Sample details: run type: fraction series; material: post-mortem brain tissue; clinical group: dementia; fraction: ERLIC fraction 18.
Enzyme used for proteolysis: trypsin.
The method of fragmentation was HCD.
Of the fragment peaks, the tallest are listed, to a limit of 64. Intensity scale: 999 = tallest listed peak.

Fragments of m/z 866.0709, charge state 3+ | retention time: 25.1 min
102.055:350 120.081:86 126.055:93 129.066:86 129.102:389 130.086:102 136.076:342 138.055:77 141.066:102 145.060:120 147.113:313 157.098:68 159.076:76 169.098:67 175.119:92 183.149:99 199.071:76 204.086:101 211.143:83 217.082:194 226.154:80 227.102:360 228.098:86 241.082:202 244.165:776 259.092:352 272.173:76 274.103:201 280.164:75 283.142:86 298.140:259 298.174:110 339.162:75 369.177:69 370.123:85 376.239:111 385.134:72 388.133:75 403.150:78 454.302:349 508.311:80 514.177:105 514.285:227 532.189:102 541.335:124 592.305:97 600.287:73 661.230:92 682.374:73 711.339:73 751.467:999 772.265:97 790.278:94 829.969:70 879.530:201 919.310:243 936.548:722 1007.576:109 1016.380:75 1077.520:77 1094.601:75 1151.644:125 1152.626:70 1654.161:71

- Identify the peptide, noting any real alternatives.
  {"SGEEEEEEPEAAGTGSAGGAPLSPLPK": "very high, 99%"}

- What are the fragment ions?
  147.113 = y_1, 244.165 = y_2, 454.302 = y_4, 541.335 = y_5, 751.467 = y_7, 376.239 = y_7^2+, 879.530 = y_9, 936.548 = y_10, 1007.576 = y_11, 1151.644 = y_13, 145.060 = b_2, 274.103 = b_3, 403.150 = b_4, 532.189 = b_5, 661.230 = b_6, 790.278 = b_7, 919.310 = b_8, 1016.380 = b_9, 129.102 = y_1-H2O, 130.086 = y_1-NH3, 226.154 = y_2-H2O, 682.374 = y_16-NH3^2+, 385.134 = b_4-H2O, 514.177 = b_5-H2O, 772.265 = b_7-H2O, 129.066 = AG internal, 141.066 = GT-H2O internal, 159.076 = GT internal, 169.098 = AP internal, 183.149 = PL-CO internal, 211.143 = PL internal, 227.102 = EP internal, 241.082 = EE-H2O internal, 259.092 = EE internal, 280.164 = PLS-H2O internal, 283.142 = GGAP internal, 298.140 = PEA internal, 298.174 = PLS internal, 369.177 = PEAA internal, 370.123 = EEE-H2O internal, 388.133 = EEE internal, 508.311 = PLSPL internal, 102.055 = imm(E)

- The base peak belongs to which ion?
  m/z: 751.467 | Ion: y_7 | Description: the last 7 residues (PLSPLPK), charge 1+

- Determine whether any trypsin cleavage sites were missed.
  None.